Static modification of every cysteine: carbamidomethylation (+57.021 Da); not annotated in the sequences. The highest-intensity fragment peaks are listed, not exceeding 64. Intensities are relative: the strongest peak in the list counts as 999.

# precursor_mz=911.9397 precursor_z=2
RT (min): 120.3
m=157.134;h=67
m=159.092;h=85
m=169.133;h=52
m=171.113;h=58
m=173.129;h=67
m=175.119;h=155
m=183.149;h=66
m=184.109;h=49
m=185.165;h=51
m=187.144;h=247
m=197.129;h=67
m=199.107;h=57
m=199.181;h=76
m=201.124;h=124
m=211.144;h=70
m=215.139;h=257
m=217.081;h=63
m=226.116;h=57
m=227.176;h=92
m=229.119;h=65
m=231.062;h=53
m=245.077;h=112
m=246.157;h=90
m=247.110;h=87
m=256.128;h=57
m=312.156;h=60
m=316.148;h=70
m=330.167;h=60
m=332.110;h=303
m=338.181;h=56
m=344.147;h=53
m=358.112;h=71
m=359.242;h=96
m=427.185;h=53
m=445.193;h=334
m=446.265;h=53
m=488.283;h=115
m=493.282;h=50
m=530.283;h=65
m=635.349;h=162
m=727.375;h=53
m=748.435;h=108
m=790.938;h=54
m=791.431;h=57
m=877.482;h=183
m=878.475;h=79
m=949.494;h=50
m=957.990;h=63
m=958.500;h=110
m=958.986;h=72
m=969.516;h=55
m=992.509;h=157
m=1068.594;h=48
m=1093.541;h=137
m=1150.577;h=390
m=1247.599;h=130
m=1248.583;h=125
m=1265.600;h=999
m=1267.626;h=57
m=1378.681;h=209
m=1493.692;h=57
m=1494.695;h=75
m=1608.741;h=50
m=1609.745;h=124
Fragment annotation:
mz,ion
175.119,y1+
246.157,y2+
359.242,y3+
488.283,y4+
635.349,y5+
748.435,y6+
877.482,y7+
992.509,y8+
1093.541,y9+
1150.577,y10+
1265.600,y11+
1378.681,y12+
1608.741,y14+
215.139,b2+
330.167,b3+
445.193,b4+
1247.599,y11-H2O+
1248.583,y11-NH3+
197.129,b2-H2O+
312.156,b3-H2O+
427.185,b4-H2O+
187.144,a2+
201.124,int. DL-CO
217.081,int. TD
229.119,int. DL
231.062,int. DD
245.077,int. DE
332.110,int. TDD
344.147,int. DDL
Sequence: LTDDLN(deam)GTDELFELAR
Confidence: 99%
Calculated mass: 1821.8632 Da; Mass error: +0.9 ppm; Matched intensity: 68%; Cleavages seen: 14 of 15; Protein match: Peptide chain release factor 2 (prfB, Q1LPK4); Residues the ladder does not order: L1-T2

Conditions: Sample: Cupriavidus metallidurans CH34. Digestion protease: trypsin. Mass spectrometer Orbitrap Exploris 480, fragmentation HCD.